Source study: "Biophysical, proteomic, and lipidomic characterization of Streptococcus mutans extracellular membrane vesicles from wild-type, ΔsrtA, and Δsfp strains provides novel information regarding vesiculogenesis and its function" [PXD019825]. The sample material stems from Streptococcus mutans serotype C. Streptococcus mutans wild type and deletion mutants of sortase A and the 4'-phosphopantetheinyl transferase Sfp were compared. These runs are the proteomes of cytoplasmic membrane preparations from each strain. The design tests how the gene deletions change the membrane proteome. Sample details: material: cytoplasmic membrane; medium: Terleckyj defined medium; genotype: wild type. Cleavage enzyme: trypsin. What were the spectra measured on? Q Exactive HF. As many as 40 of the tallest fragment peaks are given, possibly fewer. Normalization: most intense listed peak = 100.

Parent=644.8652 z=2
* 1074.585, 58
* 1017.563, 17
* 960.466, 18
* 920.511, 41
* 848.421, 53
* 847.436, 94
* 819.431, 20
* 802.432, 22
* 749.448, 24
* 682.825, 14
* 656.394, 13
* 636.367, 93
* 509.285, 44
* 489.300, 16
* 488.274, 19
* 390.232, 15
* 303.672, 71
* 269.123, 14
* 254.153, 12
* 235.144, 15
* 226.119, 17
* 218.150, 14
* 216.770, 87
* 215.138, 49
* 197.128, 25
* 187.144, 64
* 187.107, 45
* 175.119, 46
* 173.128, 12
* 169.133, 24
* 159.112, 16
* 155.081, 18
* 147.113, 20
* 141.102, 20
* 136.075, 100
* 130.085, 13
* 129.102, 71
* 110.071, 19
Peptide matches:
* ITGPGNIFVATAK, very high
Mods: none
Formula: C59H97N15O17
Mass error: -2.2 ppm
Matched intensity: 44%
Cleavages seen: 9 of 12
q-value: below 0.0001
Protein match: Histidinol dehydrogenase (hisD, Q8DTQ7)
Organism: Streptococcus mutans
Stretches of unproven order: I1-T2, G5-N6, A10-T11
Explained peaks:
m/z 129.10: y1-H2O
m/z 130.09: y1-NH3
m/z 147.11: y1
m/z 187.14: a2
m/z 197.13: b2-H2O
m/z 215.14: b2
m/z 218.15: y2
m/z 254.15: b3-H2O
m/z 269.12: int(PGN)
m/z 390.23: y4
m/z 489.30: y5
m/z 509.29: y10++
m/z 636.37: y6
m/z 749.45: y7
m/z 920.51: y9
m/z 1017.56: y10
m/z 1074.59: y11